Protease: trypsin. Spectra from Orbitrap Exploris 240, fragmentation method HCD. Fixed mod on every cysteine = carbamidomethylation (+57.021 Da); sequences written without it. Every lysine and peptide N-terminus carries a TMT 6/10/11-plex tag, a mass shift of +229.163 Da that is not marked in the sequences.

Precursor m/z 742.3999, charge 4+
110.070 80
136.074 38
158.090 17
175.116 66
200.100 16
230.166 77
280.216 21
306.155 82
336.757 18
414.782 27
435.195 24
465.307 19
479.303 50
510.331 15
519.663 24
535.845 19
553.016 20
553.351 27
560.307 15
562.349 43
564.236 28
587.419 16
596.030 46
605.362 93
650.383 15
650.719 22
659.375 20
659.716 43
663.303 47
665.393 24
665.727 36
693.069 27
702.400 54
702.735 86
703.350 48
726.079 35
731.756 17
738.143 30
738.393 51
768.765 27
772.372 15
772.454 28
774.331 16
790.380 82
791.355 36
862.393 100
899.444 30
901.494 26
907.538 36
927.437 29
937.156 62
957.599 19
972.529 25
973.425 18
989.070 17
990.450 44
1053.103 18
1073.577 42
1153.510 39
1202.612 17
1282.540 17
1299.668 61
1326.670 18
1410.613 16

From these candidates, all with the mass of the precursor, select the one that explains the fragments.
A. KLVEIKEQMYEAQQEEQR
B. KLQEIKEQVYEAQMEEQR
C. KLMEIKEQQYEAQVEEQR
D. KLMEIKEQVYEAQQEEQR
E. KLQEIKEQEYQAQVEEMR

E
b and y ions with a match: 3 for A, 9 for B, 2 for C, 3 for D and 24 for E.

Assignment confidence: confident
Fragment assignments: imm(Y) 136.074, y1-NH3 158.090, y1 175.116, int QA 200.100, tag ion 230.166, y2 306.155, b3++ 414.782, y3 435.195, b4++ 479.303, b7+++ 519.663, b5++ 535.845, b8+++ 562.349, y4 564.236, b1 587.419, b9+++ 605.362, b10+++ 659.716, y5 663.303, b11+++ 702.400, b11+++ isotope 702.735, b12+++ 726.079, prec-NH3++++ 738.143, prec-NH3++++ isotope 738.393, b13+++ 768.765, y6-NH3 774.331, y6 791.355, y7 862.393, b9++ 907.538, b4 957.599, y8-NH3 973.425, b10++ 989.070, y8 990.450, b11++ 1053.103, y9 1153.510, y11 1410.613